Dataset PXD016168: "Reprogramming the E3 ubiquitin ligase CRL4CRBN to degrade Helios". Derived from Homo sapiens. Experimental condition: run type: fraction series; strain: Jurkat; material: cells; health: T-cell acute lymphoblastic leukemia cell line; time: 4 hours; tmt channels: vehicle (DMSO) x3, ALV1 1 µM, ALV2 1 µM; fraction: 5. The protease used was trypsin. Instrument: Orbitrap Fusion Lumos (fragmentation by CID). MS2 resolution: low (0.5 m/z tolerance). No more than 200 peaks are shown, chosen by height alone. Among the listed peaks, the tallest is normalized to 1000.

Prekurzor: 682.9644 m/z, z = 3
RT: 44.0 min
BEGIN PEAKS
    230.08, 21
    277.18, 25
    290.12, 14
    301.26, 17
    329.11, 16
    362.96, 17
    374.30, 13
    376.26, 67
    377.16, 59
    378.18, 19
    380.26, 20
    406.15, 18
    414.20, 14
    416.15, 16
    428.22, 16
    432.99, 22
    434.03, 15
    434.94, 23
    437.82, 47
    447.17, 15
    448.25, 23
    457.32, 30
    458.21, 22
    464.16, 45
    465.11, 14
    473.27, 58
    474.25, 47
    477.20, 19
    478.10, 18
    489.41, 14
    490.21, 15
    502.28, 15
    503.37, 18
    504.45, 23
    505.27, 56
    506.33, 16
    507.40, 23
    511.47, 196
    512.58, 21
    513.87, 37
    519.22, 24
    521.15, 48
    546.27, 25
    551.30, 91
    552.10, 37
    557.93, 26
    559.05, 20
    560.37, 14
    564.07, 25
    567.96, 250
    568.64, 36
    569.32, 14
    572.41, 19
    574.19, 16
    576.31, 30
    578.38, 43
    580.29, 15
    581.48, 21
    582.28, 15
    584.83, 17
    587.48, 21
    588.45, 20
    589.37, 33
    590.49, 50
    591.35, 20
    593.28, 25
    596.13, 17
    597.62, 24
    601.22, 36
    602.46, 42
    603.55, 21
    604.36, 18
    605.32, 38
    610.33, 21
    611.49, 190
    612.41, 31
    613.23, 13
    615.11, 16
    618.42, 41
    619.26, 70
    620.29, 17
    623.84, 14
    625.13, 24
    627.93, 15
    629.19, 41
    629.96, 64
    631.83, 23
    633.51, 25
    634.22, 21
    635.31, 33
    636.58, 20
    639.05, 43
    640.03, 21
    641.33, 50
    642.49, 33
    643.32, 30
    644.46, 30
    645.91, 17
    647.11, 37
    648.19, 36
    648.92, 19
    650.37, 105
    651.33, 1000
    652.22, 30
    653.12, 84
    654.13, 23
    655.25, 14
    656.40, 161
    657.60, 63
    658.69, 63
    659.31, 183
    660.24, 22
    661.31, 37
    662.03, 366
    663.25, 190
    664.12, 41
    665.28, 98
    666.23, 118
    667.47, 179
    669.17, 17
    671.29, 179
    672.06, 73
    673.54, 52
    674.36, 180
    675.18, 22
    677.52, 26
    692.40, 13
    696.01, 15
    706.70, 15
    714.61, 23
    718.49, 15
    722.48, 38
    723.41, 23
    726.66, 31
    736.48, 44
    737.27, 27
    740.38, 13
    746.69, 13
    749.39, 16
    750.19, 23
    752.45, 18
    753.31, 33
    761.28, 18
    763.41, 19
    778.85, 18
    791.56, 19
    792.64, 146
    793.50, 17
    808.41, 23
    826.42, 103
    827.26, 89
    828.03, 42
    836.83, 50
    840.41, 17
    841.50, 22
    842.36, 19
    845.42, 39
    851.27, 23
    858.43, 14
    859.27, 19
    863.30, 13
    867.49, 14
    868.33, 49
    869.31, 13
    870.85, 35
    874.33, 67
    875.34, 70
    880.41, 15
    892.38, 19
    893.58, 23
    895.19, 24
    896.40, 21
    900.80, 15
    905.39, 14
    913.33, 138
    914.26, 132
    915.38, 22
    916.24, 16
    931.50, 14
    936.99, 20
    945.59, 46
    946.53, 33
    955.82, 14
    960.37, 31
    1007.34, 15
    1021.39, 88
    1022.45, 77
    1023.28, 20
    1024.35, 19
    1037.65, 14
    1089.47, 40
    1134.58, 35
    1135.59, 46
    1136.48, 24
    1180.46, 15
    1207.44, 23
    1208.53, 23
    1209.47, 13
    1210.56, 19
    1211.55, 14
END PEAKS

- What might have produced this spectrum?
  [TMT6plex]-SPSEDEFLSC[Carbamidomethyl]DSSSDR
Estimated confidence: 0.99
Other contenders: none found

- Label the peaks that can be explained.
  y4 (464.16) | y5 (551.30) | y6 (666.23) | y7 (826.42) | y8 (913.33) | y11^2 (651.33) | b6 (874.33) | b7 (1021.39) | b7^2 (511.47) | b8 (1134.58) | b8^2 (567.96) | b9^2 (611.49) | b12^2 (792.64) | y4 M+1 (465.11) | y5 M+1 (552.10)

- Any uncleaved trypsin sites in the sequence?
  No missed cleavages.

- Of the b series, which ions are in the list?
  b6, b7, b8, b9 and b12.

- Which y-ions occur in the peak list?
  y4, y5, y6, y7, y8 and y11.